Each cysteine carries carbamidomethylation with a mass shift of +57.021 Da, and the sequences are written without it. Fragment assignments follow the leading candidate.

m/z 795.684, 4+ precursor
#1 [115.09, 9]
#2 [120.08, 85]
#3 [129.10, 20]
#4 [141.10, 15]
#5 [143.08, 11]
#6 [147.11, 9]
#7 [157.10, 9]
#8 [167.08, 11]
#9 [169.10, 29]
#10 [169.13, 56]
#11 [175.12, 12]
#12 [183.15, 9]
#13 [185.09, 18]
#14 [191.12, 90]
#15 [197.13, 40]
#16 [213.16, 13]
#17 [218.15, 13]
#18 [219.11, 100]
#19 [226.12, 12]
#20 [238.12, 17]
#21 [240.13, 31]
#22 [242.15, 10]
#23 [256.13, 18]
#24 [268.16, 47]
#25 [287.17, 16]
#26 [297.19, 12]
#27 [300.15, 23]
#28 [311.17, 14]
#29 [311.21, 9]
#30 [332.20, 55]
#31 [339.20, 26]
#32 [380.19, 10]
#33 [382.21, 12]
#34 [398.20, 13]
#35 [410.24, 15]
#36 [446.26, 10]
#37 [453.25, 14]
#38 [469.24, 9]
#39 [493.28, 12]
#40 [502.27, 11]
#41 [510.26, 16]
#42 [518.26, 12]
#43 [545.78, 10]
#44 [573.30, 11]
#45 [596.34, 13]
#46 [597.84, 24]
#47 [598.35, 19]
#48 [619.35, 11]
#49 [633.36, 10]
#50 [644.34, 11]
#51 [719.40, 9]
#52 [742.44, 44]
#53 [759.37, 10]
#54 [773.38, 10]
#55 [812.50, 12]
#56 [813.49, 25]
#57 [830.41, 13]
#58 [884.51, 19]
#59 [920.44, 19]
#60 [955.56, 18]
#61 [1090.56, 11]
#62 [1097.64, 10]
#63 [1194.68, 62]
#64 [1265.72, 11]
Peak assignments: 147.11 y1, 218.15 y2, 446.26 y4, 742.44 y7, 813.49 y8, 884.51 y9, 955.56 y10, 1097.64 y12, 1194.68 y13, 597.84 y13^2, 1265.72 y14, 633.36 y14^2, 719.40 y16^2, 219.11 b2, 332.20 b3, 518.26 b5, 773.38 b8, 920.44 b9, 1090.56 b11, 129.10 y1-18, 191.12 a2, 115.09 int(AA-28), 141.10 int(AP-28), 143.08 int(AA), 157.10 int(PS-28), 167.08 int(PS-18), 169.10 int(AP), 169.13 int(PV-28), 185.09 int(PS), 197.13 int(PV), 238.12 int(PSA-18), 240.13 int(AAP), 242.15 int(VAA), 256.13 int(PSA), 268.16 int(APV), 297.19 int(PAK), 300.15 int(LAD), 311.17 int(AAAP), 339.20 int(AAPV), 382.21 int(PAAAA), 410.24 int(PVAAA), 453.25 int(PAAAAA), 502.27 int(PSAFV), 573.30 int(PSAFVA), 596.34 int(PAKVEA), 120.08 imm(F)
Sequence: AFLADPSAFVAAAPVAAATTAAPAAAAAPAKVEAK (almost certain)
Backbone bonds with an ion: 17 of 34
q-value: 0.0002

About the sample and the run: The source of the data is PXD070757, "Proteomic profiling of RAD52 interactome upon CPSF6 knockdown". The biological material was derived from Homo sapiens. Sample conditions: strain: HEK293T; material: cells; treatment: RAD52-FLAG bait; extract: anti-FLAG immunoprecipitation. Peptides were generated by digestion with trypsin. Fragmentation: HCD; instrument: Q Exactive.